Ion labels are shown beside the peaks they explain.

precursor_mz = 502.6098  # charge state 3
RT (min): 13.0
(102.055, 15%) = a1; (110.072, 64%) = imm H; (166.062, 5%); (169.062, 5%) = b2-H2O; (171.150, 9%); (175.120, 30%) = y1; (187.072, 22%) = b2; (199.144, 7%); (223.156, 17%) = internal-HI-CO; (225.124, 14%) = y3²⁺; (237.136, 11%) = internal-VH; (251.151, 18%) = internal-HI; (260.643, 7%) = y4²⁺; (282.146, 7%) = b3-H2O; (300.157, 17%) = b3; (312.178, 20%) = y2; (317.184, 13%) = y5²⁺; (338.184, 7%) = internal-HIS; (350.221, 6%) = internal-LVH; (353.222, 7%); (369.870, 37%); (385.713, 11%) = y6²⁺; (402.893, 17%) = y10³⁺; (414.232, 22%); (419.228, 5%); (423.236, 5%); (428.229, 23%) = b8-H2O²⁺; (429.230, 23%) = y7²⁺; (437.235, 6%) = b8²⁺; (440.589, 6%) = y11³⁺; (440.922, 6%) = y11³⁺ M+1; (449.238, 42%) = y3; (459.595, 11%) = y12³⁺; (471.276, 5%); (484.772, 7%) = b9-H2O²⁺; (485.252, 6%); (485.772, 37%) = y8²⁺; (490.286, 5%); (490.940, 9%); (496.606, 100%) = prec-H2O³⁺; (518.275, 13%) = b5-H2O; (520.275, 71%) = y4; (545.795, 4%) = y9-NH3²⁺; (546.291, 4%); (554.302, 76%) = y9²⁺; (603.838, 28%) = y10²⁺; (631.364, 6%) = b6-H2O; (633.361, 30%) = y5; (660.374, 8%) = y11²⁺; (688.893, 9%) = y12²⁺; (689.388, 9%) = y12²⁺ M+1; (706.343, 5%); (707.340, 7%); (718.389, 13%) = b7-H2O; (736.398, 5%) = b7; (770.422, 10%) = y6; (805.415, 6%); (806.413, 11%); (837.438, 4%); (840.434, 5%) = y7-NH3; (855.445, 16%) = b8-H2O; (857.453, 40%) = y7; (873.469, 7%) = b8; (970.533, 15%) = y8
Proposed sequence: EGLVHISHLAHHR
Est. probability: 99%
Modified residues: none
Monoisotopic mass: 1504.8011 Da
Precursor error: +4.3 ppm
Explained intensity: 85%
Cleavages seen: 12 of 12
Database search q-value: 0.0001
Source protein: Polyribonucleotide nucleotidyltransferase (pnp, A0A1M6B5I4)
Position in protein: 663-675
Measured neutral mass: 1504.808 Da

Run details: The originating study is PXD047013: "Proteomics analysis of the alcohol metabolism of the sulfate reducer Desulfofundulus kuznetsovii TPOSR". Sample from Desulfofundulus sp. TPOSR. Enzyme used for proteolysis: trypsin. Fragmentation was carried out by HCD, with Orbitrap Exploris 480 as the instrument.